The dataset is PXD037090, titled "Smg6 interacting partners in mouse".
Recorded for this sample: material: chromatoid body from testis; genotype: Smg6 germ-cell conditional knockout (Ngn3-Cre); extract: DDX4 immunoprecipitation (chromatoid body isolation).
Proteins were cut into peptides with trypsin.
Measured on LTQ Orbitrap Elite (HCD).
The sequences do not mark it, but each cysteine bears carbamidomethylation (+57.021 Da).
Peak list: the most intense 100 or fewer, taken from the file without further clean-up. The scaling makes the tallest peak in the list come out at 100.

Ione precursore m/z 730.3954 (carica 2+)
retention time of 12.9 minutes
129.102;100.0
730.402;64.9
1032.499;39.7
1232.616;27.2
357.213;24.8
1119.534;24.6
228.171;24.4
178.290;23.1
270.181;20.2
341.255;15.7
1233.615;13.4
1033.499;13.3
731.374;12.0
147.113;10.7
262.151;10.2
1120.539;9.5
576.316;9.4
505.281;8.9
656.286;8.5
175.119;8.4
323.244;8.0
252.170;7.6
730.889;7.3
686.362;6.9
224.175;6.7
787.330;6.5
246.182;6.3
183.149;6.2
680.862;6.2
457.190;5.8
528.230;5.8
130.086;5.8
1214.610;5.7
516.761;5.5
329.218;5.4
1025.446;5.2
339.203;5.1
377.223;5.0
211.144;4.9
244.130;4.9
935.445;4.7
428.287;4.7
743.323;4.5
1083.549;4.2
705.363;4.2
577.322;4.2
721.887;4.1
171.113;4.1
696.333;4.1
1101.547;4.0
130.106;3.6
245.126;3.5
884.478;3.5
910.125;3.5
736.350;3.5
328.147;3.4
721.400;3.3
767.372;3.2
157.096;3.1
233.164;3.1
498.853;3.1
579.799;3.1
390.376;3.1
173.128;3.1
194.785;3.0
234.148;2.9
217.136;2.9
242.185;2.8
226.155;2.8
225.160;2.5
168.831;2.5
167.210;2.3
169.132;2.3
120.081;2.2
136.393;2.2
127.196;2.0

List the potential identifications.
VKLSPTEEAQMVK
Match confidence: firm
Next best: none in contention

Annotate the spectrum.
* 129.10 = y1-H2O
* 1032.50 = y9
* 1232.62 = y11
* 1119.53 = y10
* 228.17 = b2
* 341.26 = b3
* 1233.62 = y11 13C
* 1033.50 = y9 13C
* 147.11 = y1
* 1120.54 = y10 13C
* 576.32 = y5
* 505.28 = y4
* 656.29 = int PTEEAQ
* 323.24 = b3-H2O
* 246.18 = y2
* 680.86 = y12++
* 457.19 = int PTEE
* 528.23 = int PTEEA
* 130.09 = y1-NH3
* 1214.61 = b11
* 516.76 = y9++
* 329.22 = int KLS
* 377.22 = y3
* 211.14 = b2-NH3
* 935.45 = y8
* 428.29 = b4
* 705.36 = y6
* 577.32 = y5 13C
* 721.89 = precursor-NH3++
* 130.11 = y1-H2O 13C
* 884.48 = b8
* 328.15 = int PTE
* 721.40 = precursor-H2O++
* 242.19 = int KL

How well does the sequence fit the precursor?
Error +0.7 ppm vs. calculated m/z 730.3949.

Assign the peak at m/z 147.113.
The ion observed at m/z 147.113 is y1. It represents the last residue (K), charge 1+.

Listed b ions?
b2, b3, b4, b8 and b11.

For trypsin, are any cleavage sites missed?
No cut occurred after K2, so the count is 1.